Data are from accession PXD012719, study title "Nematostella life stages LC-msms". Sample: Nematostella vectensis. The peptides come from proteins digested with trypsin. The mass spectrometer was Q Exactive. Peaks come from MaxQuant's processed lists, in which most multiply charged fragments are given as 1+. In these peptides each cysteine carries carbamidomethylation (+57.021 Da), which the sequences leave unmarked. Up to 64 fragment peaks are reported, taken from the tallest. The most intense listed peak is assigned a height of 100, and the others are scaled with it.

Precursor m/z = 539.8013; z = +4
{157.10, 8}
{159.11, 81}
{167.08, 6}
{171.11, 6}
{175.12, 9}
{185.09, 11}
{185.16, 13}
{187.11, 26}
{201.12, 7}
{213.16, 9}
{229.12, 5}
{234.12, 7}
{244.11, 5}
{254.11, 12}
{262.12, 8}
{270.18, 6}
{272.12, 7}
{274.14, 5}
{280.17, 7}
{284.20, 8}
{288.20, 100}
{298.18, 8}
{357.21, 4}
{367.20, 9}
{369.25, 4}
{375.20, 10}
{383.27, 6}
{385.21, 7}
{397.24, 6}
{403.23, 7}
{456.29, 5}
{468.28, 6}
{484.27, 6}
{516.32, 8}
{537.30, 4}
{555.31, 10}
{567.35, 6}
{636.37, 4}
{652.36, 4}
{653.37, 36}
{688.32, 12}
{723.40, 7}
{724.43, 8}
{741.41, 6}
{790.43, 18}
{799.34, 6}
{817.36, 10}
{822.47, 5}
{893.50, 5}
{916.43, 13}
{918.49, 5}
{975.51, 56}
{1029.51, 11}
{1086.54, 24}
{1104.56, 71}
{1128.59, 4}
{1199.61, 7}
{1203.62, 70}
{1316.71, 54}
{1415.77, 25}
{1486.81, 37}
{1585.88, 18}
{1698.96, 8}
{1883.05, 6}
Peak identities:
y1: 175.12
y2: 288.20
y3: 403.23
y4: 516.32
y5: 653.37
y6: 790.43
y8: 918.49
y9: 975.51
y10: 1104.56
y11: 1203.62
y12: 1316.71
y13: 1415.77
y14: 1486.81
y15: 1585.88
y16: 1698.96
y17(2+): 893.50
y18: 1883.05
b2: 187.11
b3: 274.14
b8: 741.41
y10-H2O: 1086.54
b7-H2O: 652.36
b8-H2O: 723.40
b9-H2O: 822.47
a2: 159.11
SP-CO internal: 157.10
SP-H2O internal: 167.08
VA internal: 171.11
SP internal: 185.09
LV-CO internal: 185.16
SL internal: 201.12
LV internal: 213.16
VE internal: 229.12
SPS-H2O internal: 254.11
VAV internal: 270.18
SPS internal: 272.12
PSL-H2O internal: 280.17
LVA internal: 284.20
PSL internal: 298.18
LVAV internal: 383.27
SPSL internal: 385.21
PSLV internal: 397.24
PSLVA internal: 468.28
PSLVAV internal: 567.35
Candidate: SVSPSLVAVLVEGGAHHLDLR, 99%
Molecular formula: C95H158N28O29 | Monoisotopic mass: 2155.1750 Da | Bond coverage: 18 of 20 | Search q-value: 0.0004 | Source protein: Dipeptidyl peptidase 2 (NEMVEDRAFT_v1g84126, A7RK54) | Residues: 400-420 | Measured neutral mass: 2155.176 Da | Residues whose order the peaks leave open: S1-V2, G14-A15